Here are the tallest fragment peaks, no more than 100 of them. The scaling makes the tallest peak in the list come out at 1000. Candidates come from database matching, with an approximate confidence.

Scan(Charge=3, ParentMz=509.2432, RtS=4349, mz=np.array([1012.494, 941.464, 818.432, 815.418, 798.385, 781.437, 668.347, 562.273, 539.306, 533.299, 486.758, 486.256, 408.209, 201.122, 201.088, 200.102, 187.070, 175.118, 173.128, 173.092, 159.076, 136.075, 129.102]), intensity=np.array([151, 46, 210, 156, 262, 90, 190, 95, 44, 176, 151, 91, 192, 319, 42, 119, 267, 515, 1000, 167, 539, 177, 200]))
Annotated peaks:
- 175.118: y1
- 539.306: y4
- 668.347: y5
- 781.437: y6
- 941.464: y7
- 1012.494: y8
- 187.070: b2
- 562.273: y9-NH3^2+
- 159.076: a2
Likeliest peptide: DAQAQAC[+57.0215]IEQHVR
Confidence: secure
Modified residues: carbamidomethylation on C7; Formula: C61H100N22O22S; Theoretical neutral mass: 1524.7103 Da; Mass error: -1.7 ppm; Cleavages seen: 7 of 12; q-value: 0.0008; Protein: DUF2076 domain-containing protein (PP_4770, Q88DQ3); Location: 27-39; Neutral mass: 1524.708 Da

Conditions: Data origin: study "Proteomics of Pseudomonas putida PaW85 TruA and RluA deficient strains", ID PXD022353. Species of origin: Pseudomonas putida KT2440. For digestion, trypsin was used. Instrument for these spectra: LTQ Orbitrap XL.